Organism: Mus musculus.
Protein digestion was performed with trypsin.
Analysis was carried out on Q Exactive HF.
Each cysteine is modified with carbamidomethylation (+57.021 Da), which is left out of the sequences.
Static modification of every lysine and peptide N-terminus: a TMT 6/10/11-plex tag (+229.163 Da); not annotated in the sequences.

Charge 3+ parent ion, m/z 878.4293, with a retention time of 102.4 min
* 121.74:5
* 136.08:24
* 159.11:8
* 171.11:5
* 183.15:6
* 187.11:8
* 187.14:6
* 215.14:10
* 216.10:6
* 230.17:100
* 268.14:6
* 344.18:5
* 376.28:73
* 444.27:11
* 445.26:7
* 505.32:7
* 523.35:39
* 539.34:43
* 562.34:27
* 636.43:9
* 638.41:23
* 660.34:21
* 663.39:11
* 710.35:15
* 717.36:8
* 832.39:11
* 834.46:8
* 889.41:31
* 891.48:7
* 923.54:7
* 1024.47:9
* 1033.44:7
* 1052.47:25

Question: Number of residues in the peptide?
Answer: Peptide length = 19 residues.

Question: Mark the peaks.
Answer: y1 = 376.28; y2 = 523.35; y3 = 636.43; b2 = 444.27; b4 = 660.34; b5 = 717.36; b6 = 832.39; b7 = 889.41; b8 = 1052.47; a8 = 1024.47; imm. Y = 136.08; tag ion = 230.17

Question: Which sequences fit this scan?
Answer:
- VDTDGN(+0.98)GYISCNELNDLFK 99%